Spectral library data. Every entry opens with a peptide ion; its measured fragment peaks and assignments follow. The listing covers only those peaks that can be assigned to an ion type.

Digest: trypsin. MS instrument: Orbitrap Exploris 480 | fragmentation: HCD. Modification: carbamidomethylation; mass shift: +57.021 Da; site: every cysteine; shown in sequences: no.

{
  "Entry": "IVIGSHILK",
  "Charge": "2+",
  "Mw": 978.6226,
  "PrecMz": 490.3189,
  "mass": [110.071, 129.102, 130.086, 147.113, 185.165, 213.160, 251.151, 258.145, 260.197, 282.120, 338.183, 373.281, 384.242, 395.204, 510.340, 597.371, 607.357, 654.393, 720.441, 749.467, 767.477, 866.545],
  "rel_int": [166, 139, 103, 152, 999, 396, 59, 38, 59, 79, 34, 36, 78, 283, 52, 61, 63, 394, 38, 41, 813, 161],
  "label": ["immonium H", "y1-H2O", "y1-NH3", "y1", "a2", "b2", "int HI", "int IGS", "y2", "int GSH", "int SHI", "y3", "y7++", "int IGSH", "y4", "y5", "b6", "y6", "b7", "y7-H2O", "y7", "y8"]
}
Certainty: 0.99

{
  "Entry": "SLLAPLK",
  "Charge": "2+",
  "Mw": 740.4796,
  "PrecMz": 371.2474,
  "mass": [129.102, 130.086, 141.102, 147.113, 157.134, 169.097, 173.128, 183.149, 185.128, 199.181, 201.123, 211.144, 227.176, 260.197, 282.181, 314.207, 339.239, 357.249, 410.276, 428.286, 541.370, 654.456],
  "rel_int": [80, 39, 17, 160, 22, 40, 999, 91, 24, 27, 170, 96, 13, 64, 64, 16, 32, 561, 11, 204, 278, 10],
  "label": ["y1-H2O", "y1-NH3", "int AP-CO", "y1", "int LA-CO", "int AP", "a2", "int PL-CO", "int LA", "int LL-CO", "b2", "int PL", "int LL", "y2", "int LAP", "b3", "y3-H2O", "y3", "y4-H2O", "y4", "y5", "y6"]
}
Certainty: 0.99

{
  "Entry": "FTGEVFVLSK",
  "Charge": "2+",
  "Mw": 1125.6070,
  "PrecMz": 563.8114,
  "mass": [120.081, 129.102, 147.113, 159.076, 187.071, 201.123, 219.149, 221.129, 231.113, 234.145, 247.144, 249.124, 286.140, 288.117, 288.137, 346.212, 347.229, 387.186, 433.208, 446.300, 516.245, 534.253, 593.365, 692.434, 821.477, 878.498, 979.546],
  "rel_int": [999, 76, 68, 39, 28, 30, 37, 428, 53, 132, 86, 131, 103, 43, 40, 45, 181, 33, 103, 96, 31, 33, 151, 106, 42, 302, 119],
  "label": ["immonium F", "y1-H2O", "y1", "int TG", "int GE", "int LS", "int VF-CO", "a2", "b2-H2O", "y2", "int VF", "b2", "int GEV", "int TGE", "b3-H2O", "int VFV", "y3", "int TGEV", "int GEVF", "y4", "b5-H2O", "b5", "y5", "y6", "y7", "y8", "y9"]
}
Certainty: 0.99

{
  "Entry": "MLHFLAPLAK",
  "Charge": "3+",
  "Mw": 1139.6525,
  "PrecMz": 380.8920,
  "mass": [110.071, 120.081, 129.102, 130.086, 147.113, 183.149, 200.139, 201.123, 211.144, 214.647, 218.150, 251.151, 282.181, 285.135, 331.234, 398.218, 428.287, 448.771, 499.324, 501.264, 529.258, 642.343, 759.475],
  "rel_int": [380, 999, 474, 217, 353, 278, 92, 95, 268, 357, 463, 199, 197, 112, 195, 163, 635, 97, 128, 94, 233, 111, 144],
  "label": ["immonium H", "immonium F", "y1-H2O", "y1-NH3", "y1", "int PL-CO", "y2-H2O", "y2-NH3", "int PL", "y4++", "y2", "int LH", "int LAP", "int HF", "y3", "int LHF", "y4", "y8++", "y5", "a4", "b4", "b5", "y7"]
}
Certainty: 0.99

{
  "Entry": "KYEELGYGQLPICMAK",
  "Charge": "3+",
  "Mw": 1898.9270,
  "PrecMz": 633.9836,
  "mass": [129.102, 136.076, 147.113, 183.149, 186.087, 193.097, 211.144, 218.150, 221.093, 349.190, 360.183, 363.115, 371.175, 502.214, 509.221, 550.252, 573.251, 622.304, 663.334, 719.357, 832.442, 883.417, 940.442, 1068.498],
  "rel_int": [198, 559, 81, 123, 158, 72, 75, 79, 79, 70, 300, 77, 224, 122, 315, 75, 104, 70, 81, 999, 150, 154, 73, 255],
  "label": ["y1-H2O", "immonium Y", "y1", "int LP-CO", "int GQ", "int GY-CO", "int LP", "y2", "int GY", "y3", "y6++", "int CMA", "int PIC", "int PICM", "y4", "b4", "int PICMA", "y5", "b5", "y6", "y7", "b7", "b8", "b9"]
}
Certainty: 0.99

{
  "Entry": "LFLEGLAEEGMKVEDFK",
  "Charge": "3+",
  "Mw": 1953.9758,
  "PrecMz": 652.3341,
  "mass": [120.081, 129.102, 130.086, 147.113, 233.165, 261.160, 294.181, 300.156, 726.855, 953.476, 1082.517, 1211.560, 1282.599],
  "rel_int": [999, 411, 137, 231, 915, 587, 340, 206, 133, 169, 135, 137, 176],
  "label": ["immonium F", "y1-H2O", "y1-NH3", "y1", "a2", "b2", "y2", "int LEG", "y13++", "y8", "y9", "y10", "y11"]
}
Certainty: 0.99